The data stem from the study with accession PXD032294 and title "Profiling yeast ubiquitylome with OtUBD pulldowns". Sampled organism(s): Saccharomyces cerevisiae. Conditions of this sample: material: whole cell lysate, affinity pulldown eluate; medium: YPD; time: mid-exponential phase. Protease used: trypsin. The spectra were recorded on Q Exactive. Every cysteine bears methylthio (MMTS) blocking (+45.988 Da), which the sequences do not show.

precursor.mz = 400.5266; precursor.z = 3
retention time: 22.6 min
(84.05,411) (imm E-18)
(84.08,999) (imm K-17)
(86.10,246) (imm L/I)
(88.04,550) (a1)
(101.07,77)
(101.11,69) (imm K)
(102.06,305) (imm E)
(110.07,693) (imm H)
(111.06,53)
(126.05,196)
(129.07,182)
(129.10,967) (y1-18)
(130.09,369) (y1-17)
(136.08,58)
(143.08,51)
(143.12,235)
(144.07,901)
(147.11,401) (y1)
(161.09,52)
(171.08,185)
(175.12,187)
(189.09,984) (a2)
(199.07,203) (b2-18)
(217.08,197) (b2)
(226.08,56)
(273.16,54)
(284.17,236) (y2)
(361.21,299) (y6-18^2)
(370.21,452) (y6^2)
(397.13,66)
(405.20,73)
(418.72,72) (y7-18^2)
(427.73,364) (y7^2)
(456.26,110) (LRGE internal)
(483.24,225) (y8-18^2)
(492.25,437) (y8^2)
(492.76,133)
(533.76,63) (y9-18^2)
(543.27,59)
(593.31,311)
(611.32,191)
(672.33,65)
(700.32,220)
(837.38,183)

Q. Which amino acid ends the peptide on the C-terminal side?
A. The residue is lysine (K).

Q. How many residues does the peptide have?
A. The peptide has 10 residues.

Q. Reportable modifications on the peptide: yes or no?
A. None to report.

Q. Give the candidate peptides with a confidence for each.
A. DTEDLRGEHK (very high)

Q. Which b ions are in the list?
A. b2.

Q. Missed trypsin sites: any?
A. The sequence shows 1: after R6.

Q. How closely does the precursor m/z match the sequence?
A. Against the calculated m/z of 400.5266, the error is +0.1 ppm.